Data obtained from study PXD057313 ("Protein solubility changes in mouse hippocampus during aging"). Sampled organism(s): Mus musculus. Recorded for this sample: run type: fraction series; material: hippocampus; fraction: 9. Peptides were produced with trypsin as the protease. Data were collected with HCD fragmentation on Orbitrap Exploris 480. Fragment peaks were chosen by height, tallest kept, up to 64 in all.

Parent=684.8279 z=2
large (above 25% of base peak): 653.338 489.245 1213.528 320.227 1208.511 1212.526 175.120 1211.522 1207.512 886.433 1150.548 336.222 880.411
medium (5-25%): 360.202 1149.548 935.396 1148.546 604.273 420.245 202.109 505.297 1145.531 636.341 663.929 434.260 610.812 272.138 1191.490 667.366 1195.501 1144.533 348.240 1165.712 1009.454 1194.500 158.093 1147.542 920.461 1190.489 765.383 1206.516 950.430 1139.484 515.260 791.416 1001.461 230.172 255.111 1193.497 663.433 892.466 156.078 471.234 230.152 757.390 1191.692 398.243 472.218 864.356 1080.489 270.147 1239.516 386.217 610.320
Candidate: (tmtpro)-EAMEDEANR, probability 0.99
Molecular formula: C48[13C]7H90N14[15N]2O22S
Theoretical neutral mass: 1367.6312 Da
Precursor error: +7.3 ppm
Cleavages seen: 8 of 8
Source protein: Melanoma-associated antigen E1 (Magee1, Q6PCZ4)
Taxon: Mus musculus
What each peak is: y1 = 175.120; y3 = 360.202; y4 = 489.245; y5 = 604.273; y7 = 864.356; y8 = 935.396; b1 = 434.260; b2 = 505.297; b3 = 636.341; b4 = 765.383; b5 = 880.411; b6 = 1009.454; b7 = 1080.489; y1-NH3 = 158.093; y2-NH3 = 272.138; y4-H2O = 471.234; y4-NH3 = 472.218